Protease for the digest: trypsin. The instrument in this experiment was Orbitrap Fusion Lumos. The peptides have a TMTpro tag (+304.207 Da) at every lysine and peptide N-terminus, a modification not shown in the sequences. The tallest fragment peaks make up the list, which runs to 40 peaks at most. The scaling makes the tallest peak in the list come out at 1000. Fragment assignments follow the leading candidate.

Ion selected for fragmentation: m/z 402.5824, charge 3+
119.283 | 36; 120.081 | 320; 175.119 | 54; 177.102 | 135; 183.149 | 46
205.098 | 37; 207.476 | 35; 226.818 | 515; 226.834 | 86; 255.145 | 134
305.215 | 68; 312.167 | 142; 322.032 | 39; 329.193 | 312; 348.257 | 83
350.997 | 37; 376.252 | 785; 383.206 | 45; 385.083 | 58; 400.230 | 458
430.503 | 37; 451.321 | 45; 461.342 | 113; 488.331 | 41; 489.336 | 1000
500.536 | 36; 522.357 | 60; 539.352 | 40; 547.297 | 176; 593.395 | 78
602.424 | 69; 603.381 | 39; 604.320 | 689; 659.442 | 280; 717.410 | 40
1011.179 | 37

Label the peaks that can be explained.
120.081 imm F, 175.119 y1, 177.102 GF-CO internal, 205.098 GF internal, 255.145 y2-NH3, 305.215 intact tag, 312.167 y3-NH3, 329.193 y3, 348.257 a1, 376.252 b1, 383.206 y4-NH3, 400.230 y4, 461.342 a2, 489.336 b2, 547.297 y5, 602.424 b3, 604.320 y6, 659.442 b4, 717.410 y7

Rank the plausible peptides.
ALIGFAGPR
Conf.: firm

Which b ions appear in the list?
b1, b2, b3 and b4.

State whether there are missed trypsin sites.
Zero.

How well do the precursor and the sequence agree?
Calculated m/z 402.5824 implies an error of +0.1 ppm.

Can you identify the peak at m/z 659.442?
The m/z 659.442 peak is b4, meaning the first 4 residues (ALIG), charge 1+.